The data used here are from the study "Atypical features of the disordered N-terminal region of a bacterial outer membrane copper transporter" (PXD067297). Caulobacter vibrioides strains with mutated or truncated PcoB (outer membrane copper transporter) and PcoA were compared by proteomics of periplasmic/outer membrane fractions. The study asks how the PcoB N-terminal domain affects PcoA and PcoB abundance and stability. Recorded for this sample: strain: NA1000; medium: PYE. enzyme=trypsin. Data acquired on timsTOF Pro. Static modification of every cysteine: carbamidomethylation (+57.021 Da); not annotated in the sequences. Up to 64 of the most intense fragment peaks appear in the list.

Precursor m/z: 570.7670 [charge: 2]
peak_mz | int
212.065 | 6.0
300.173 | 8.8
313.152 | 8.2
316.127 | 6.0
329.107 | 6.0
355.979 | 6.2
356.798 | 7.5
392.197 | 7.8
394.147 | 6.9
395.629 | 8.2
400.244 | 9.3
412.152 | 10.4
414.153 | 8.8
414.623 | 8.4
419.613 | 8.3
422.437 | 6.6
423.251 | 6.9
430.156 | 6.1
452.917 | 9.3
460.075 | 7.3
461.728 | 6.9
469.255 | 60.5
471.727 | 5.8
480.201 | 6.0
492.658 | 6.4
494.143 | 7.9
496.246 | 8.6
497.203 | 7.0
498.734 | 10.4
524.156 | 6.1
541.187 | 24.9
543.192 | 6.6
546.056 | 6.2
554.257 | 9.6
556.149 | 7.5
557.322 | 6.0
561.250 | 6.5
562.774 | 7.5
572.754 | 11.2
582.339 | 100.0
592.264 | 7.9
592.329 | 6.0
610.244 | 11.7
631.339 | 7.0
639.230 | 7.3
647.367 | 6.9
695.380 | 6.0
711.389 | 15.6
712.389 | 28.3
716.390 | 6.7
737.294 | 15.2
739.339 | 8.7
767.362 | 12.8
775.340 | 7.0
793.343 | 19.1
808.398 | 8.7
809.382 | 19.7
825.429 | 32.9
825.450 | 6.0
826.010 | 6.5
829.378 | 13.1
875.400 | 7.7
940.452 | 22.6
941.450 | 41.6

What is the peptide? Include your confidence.
EADNEIRFF, probability 0.99

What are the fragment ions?
582.34 -> y4 | 469.26 -> y3 | 825.43 -> y6 | 541.19 -> b5-H2O | 940.45 -> y7 | 808.40 -> y6-NH3 | 313.15 -> y2 | 461.73 -> y7-H2O 2+ | 430.16 -> b4

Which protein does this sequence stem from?
Vitamin B12 receptor (CCNA_01826, A0A0H3C7I0), residues 479 to 487.